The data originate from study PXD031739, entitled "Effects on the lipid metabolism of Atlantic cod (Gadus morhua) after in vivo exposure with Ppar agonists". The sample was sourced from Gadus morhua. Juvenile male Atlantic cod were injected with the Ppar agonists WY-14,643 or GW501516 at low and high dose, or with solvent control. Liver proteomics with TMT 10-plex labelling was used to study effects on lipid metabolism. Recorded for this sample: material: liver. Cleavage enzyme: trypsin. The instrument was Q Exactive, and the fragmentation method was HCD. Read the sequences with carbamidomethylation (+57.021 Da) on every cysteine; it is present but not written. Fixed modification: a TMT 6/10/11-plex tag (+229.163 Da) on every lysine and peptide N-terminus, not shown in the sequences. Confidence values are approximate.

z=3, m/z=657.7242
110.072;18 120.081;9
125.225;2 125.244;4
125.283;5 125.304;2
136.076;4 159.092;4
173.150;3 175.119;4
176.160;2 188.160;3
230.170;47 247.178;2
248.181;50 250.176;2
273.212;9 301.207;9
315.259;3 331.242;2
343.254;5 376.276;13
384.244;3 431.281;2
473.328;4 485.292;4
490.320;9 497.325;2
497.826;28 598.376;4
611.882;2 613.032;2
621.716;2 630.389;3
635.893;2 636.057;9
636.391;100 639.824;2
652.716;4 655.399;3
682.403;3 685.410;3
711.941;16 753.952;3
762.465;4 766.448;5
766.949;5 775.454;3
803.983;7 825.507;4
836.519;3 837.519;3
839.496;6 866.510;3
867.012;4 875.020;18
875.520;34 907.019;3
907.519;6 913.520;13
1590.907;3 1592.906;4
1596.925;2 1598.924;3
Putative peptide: AM(+15.99)TLSLDKFNK
Confidence: 99%
Mods: oxidation on M2
Chemical formula: C80[13C]12H154N17[15N]3O24S
Theoretical neutral mass: 1970.1479 Da
Mass error: +1.4 ppm
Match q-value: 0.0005
Protein match: Cystatin fetuin-B-type domain-containing protein (fetub, A0A8C5CSQ7)
Location: 165-175
Measured neutral mass: 1970.151 Da
Matched peaks: y1 = 376.276, y2 = 490.320, y4++ = 497.826, y6++ = 611.882, y7++ = 655.399, y8++ = 711.941, y9++ = 762.465, b1 = 301.207, y9-NH3++ = 753.952, b2-CH4SO = 384.244, b3-CH4SO = 485.292, b4-CH4SO = 598.376, b5-CH4SO = 685.410, b7-CH4SO = 913.520, a1 = 273.212, prec-CH4SO+++ = 636.391, imm. F = 120.081, tag ion = 230.170